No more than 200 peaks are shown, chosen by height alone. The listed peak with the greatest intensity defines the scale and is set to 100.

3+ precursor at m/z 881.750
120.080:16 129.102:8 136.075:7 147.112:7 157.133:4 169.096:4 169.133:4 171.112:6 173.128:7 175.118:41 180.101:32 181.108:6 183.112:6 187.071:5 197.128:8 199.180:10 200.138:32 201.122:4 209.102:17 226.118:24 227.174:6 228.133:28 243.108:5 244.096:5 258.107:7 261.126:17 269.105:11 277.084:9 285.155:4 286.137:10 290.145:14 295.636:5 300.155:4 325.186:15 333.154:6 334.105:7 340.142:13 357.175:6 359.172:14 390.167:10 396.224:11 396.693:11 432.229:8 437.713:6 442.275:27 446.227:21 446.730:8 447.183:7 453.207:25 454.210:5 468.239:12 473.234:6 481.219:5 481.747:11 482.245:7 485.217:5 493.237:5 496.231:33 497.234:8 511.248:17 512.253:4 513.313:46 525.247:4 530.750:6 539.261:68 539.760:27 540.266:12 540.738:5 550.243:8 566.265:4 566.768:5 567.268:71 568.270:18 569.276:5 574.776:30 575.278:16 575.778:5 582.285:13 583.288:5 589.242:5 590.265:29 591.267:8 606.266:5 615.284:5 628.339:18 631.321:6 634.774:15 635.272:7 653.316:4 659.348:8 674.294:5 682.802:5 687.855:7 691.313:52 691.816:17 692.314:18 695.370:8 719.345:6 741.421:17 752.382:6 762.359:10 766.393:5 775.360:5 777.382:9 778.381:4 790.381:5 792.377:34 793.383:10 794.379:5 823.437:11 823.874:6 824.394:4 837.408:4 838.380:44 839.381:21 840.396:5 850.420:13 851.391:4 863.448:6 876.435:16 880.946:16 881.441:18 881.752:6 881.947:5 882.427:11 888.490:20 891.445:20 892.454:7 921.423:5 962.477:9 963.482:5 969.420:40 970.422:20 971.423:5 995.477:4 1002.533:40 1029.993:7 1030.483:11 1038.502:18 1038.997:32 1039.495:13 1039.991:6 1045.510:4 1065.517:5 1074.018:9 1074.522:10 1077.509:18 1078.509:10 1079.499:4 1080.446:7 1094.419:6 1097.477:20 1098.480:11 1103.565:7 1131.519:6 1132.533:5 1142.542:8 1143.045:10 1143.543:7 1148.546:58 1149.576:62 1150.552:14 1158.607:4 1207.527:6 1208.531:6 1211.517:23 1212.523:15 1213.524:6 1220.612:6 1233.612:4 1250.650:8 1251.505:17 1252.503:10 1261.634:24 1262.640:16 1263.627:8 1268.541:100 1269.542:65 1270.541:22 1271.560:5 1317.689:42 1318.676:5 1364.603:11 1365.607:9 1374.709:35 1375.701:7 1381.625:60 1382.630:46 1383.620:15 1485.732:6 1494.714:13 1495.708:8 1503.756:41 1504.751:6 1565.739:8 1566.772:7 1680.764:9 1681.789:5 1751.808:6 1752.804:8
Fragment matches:
mz,ion
175.118,y1 +R
290.145,y2 +D
453.207,y3 +Y
590.265,y4 +H
295.636,y4++
691.313,y5 +T
838.380,y6 +F
969.420,y7 +M
485.217,y7++
1097.477,y8 +Q
1211.517,y9 +N
606.266,y9++
1268.541,y10 +G
634.774,y10++
1381.625,y11 +L
1494.714,y12 +I
1565.739,y13 +A
1680.764,y14 +D
1751.808,y15 +A
1038.502,y18++ +PQV
1074.018,y19++ +A
1142.542,y20++ +H
228.133,b2 +NL
359.172,b3 +M
496.231,b4 +H
567.268,b5 +A
792.377,b7 +PQ
396.693,b7++
891.445,b8 +V
446.227,b8++
962.477,b9 +A
481.747,b9++
1077.509,b10 +D
539.261,b10++
1148.546,b11 +A
574.776,b11++
1261.634,b12 +I
631.321,b12++
1374.709,b13 +L
687.855,b13++
1080.446,y8-NH3
1251.505,y10-NH3
1364.603,y11-NH3
682.802,y11-NH3++
1029.993,y18-NH3++
550.243,b5-NH3
437.713,b8-NH3++
473.234,b9-NH3++
530.750,b10-NH3++
1131.519,b11-NH3
566.265,b11-NH3++
200.138,a2
468.239,a4
863.448,a8
169.096,internal-AP
171.112,internal-VA
181.108,internal-HA-CO
187.071,internal-AD
199.180,internal-IL-CO
209.102,internal-HA
226.118,internal-PQ
227.174,internal-IL
243.108,internal-NQ
258.107,internal-ADA
269.105,internal-MH
285.155,internal-LGN
286.137,internal-VAD
300.155,internal-DAI
325.186,internal-PQV
340.142,internal-MHA
357.175,internal-VADA
396.224,internal-APQV
511.248,internal-PQVAD
582.285,internal-PQVADA
120.080,imm(F)
136.075,imm(Y)
446.730,b8++ 13C
454.210,y3 13C
482.245,b9++ 13C
497.234,b4 13C
512.253,internal-PQVAD 13C
539.760,b10++ 13C
540.266,b10++ 13C2
566.768,b11-NH3++ 13C
568.270,b5 13C
569.276,b5 13C2
575.278,b11++ 13C
575.778,b11++ 13C2
583.288,internal-PQVADA 13C
591.267,y4 13C
635.272,y10++ 13C
692.314,y5 13C
793.383,b7 13C
794.379,b7 13C2
839.381,y6 13C
892.454,b8 13C
963.482,b9 13C
970.422,y7 13C
971.423,y7 13C2
1038.997,y18++ 13C
1039.495,y18++ 13C2
1039.991,y18++ 13C3
1074.522,y19++ 13C
1078.509,b10 13C
1098.480,y8 13C
1143.045,y20++ 13C
1143.543,y20++ 13C2
1212.523,y9 13C
1213.524,y9 13C2
1252.503,y10-NH3 13C
1262.640,b12 13C
1269.542,y10 13C
1270.541,y10 13C2
1365.607,y11-NH3 13C
1375.701,b13 13C
1382.630,y11 13C
1495.708,y12 13C
1752.804,y15 13C
Rank 1: NLMHAPQVADAILGNQMFTHYDR with an M+1 precursor
Est. probability: 90%
Also possible: none in contention
Modified residues: none
Matched intensity: 69%
Backbone bonds with an ion: 20 of 22
Organism: Homo sapiens
Precursor neutral mass: 2642.228 Da (M+1 peak)
Order taken from the database: N1-L2, P6-Q7

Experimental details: Taxonomy: Homo sapiens. Sample details: run type: fraction series; strain: HEK293; material: cells; dose: 1 mg peptide; fraction: 03. MS2 fragmentation method: HCD.